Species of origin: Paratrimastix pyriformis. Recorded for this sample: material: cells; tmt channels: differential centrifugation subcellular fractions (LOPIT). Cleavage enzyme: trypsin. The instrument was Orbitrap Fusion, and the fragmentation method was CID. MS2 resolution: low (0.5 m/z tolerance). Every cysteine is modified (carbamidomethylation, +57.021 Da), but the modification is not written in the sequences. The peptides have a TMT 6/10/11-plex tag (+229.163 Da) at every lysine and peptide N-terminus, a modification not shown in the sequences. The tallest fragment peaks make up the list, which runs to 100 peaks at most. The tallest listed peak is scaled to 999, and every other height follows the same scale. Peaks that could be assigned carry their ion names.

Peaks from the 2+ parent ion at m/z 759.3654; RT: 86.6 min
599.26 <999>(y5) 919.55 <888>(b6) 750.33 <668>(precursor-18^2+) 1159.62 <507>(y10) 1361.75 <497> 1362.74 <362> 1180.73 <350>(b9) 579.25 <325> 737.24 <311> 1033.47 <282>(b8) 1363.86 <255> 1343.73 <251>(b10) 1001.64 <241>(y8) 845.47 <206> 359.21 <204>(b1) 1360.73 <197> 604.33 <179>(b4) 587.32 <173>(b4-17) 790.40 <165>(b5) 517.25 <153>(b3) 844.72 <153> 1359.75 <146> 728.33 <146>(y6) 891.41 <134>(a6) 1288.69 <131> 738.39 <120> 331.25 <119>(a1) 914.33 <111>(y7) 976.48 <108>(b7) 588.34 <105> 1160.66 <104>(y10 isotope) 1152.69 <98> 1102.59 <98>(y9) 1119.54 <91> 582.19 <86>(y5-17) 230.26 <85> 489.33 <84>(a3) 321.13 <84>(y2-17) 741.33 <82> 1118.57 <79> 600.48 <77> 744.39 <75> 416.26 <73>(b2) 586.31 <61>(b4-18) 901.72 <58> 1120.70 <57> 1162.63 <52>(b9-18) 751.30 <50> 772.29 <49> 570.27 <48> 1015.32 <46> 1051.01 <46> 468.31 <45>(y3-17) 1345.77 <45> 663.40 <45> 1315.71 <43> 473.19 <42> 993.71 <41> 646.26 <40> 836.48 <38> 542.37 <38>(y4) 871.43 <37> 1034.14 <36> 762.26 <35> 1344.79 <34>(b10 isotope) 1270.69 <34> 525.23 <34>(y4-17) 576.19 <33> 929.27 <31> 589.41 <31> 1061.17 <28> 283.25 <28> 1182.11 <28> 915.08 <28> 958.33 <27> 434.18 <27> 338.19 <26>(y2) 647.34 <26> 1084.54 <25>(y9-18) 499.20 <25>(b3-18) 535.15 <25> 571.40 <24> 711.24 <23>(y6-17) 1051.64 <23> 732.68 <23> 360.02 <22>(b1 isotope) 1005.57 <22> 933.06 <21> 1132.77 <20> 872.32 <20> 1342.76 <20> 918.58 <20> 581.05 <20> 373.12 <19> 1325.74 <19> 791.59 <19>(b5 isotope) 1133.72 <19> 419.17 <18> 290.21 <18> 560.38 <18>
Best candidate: EGTSWEGGFYR (prob. 0.99)
PTMs: only the fixed ones; Share of listed intensity explained: 58%; Bond coverage: 10 of 10; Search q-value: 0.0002; Protein: SUMO-conjugating enzyme UBC9-B (PAPYR_1927, A0ABQ8USH7); Organism: Paratrimastix pyriformis; Order taken from the database: none